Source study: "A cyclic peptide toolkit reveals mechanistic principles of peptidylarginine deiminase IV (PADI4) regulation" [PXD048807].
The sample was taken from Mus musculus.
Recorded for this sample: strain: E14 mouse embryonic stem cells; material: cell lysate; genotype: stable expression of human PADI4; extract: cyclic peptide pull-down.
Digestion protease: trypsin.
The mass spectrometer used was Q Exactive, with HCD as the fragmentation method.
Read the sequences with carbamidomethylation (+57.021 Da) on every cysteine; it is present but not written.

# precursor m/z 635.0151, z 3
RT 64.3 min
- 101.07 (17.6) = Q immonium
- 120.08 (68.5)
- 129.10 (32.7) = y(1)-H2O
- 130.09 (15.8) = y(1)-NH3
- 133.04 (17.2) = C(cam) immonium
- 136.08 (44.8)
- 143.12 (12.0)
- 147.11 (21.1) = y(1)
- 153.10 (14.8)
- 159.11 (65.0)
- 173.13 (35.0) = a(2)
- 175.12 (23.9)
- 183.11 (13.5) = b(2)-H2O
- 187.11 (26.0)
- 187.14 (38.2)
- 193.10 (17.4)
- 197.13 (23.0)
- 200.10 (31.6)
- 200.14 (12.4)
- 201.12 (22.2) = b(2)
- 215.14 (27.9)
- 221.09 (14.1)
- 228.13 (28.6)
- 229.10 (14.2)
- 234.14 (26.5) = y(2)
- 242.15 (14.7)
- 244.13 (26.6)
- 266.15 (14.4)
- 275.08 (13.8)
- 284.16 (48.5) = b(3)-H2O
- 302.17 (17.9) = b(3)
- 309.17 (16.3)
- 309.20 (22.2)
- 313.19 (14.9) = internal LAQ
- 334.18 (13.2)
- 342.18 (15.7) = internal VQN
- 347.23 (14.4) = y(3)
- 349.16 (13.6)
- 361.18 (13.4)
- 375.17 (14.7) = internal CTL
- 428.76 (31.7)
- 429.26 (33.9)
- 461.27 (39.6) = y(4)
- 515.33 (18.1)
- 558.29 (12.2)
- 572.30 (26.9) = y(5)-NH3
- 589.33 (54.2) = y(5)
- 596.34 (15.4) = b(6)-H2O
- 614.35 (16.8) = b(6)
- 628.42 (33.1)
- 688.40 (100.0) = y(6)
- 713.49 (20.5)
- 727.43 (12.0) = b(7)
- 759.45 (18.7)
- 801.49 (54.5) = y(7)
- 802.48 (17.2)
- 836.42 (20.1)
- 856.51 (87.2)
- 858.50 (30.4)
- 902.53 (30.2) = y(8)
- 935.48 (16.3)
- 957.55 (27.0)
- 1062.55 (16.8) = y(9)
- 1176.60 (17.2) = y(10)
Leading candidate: ISTLAQLNCTLVQNLSK [0.99]
Precursor error: -0.5 ppm | Intensity explained: 42% | Bonds covered: 13 of 16 | Protein match: G2/mitotic-specific cyclin-B1 (Ccnb1, P24860) | Precursor neutral mass: 1902.023 Da | Order taken from the database: I1-S2, L4-Q6